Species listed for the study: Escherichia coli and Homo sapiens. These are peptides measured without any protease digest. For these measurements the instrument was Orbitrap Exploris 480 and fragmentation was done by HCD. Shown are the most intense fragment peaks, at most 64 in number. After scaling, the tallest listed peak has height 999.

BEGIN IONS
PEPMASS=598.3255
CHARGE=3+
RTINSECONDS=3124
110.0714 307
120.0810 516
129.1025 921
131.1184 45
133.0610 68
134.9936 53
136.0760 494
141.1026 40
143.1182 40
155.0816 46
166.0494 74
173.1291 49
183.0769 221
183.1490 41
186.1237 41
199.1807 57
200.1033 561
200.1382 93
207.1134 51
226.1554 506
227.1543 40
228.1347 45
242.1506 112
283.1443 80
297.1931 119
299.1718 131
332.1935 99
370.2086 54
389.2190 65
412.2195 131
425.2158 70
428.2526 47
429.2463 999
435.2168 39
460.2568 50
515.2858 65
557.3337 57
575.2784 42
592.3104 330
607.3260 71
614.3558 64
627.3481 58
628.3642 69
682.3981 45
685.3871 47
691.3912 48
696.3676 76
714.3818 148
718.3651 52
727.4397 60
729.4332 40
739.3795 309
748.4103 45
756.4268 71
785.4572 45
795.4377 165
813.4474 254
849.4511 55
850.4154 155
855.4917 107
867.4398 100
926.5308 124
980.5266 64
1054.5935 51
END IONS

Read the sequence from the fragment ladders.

The 3+ precursor at m/z 598.3255 corresponds to a neutral mass of 1791.955 Da.

y series, read from the C-terminus, starting from water plus a proton (19.018):
y1 133.0610: +114.0432 = N
y3 332.1935: +199.1325 = a gap (could be A + K, in either order)
y4 429.2463: +97.0528 = P
y5 592.3104: +163.0641 = Y
y6 739.3795: +147.0691 = F
y7 867.4398: +128.0603 = Q
y8 980.5266: +113.0868 = L/I
Last y ion to whole peptide (MH+): 812.44 = residues not identified by this step

With a proton (1.007) as the starting point, the b ladder from the N-terminus reads:
b2 200.1033: +199.0960 = a gap (could be A + Q, in either order)
b3 299.1718: +99.0685 = V
b4 370.2086: +71.0368 = A
b6 627.3481: +257.1395 = a gap (could be E + K, or R + T, in either order)
b7 714.3818: +87.0337 = S
b8 813.4474: +99.0656 = V
b9 926.5308: +113.0834 = L/I
b10 1054.5935: +128.0627 = Q

So far the sequence reads [199.0960 Da]VA[257.1395 Da]SVLQFYP[199.1325 Da]N, with masses in place of the unread parts. I and L are not distinguished.

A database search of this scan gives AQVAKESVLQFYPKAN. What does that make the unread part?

AQ accounts for the 199.0960 gap (calc. 199.096).
KE accounts for the 257.1395 gap (calc. 257.138).
KA accounts for the 199.1325 gap (calc. 199.132).
The whole peptide comes to 1791.952 Da, against 1791.955 measured.

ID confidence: near certain, 99%
Ions assigned: y1 133.0610, y3 332.1935, y4 429.2463, y5 592.3104, y6 739.3795, y7 867.4398, y8 980.5266, b2 200.1033, b3 299.1718, b4 370.2086, b6 627.3481, b7 714.3818, b8 813.4474, b9 926.5308, b10 1054.5935, b14(2+) 795.4377, y4-NH3 412.2195, y5-NH3 575.2784, y7-NH3 850.4154, b2-NH3 183.0769, b7-H2O 696.3676, a8 785.4572, AK internal 200.1382, PK internal 226.1554, QV internal 228.1347, LQ internal 242.1506, PKA internal 297.1931, LQF internal 389.2190, VAKE internal 428.2526, YPKA internal 460.2568, imm F 120.0810, imm Y 136.0760